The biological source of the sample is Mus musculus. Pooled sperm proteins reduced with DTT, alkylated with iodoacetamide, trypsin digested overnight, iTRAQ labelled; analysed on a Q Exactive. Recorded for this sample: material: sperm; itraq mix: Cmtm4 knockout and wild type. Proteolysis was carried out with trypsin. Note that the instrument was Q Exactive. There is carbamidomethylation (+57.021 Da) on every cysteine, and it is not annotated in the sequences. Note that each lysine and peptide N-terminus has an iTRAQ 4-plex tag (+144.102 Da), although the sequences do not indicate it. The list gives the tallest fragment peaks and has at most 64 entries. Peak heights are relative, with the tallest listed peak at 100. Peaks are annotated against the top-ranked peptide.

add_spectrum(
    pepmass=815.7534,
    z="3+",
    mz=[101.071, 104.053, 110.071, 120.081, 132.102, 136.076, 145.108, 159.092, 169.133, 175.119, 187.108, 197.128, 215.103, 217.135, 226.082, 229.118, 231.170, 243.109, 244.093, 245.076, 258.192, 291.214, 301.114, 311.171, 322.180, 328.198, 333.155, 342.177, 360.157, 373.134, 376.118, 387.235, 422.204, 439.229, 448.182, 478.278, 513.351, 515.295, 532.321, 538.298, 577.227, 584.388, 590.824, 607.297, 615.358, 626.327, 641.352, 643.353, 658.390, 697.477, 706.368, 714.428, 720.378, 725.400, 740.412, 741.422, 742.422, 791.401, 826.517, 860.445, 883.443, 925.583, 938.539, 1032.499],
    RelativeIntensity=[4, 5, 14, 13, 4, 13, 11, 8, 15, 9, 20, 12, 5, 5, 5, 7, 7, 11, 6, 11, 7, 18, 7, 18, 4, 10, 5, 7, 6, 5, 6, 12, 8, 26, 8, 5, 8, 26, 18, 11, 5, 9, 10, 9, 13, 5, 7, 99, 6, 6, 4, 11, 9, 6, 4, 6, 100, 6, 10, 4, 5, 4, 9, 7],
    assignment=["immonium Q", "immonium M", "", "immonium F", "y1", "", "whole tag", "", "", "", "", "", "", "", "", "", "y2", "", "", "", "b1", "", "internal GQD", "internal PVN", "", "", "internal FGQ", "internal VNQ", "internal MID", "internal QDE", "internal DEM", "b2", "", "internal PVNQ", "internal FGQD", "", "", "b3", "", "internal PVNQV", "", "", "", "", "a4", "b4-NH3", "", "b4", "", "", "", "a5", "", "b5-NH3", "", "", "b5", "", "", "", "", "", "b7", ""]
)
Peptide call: LEQQVPVNQVFGQDEMIDVI
Confidence: 0.90
Mods: only the fixed ones | Error: +0.2 ppm | Intensity explained: 57% | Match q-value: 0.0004 | Organism: Mus musculus | Precursor neutral mass: 2444.238 Da | Residues whose order the peaks leave open: P6-V7, N8-D18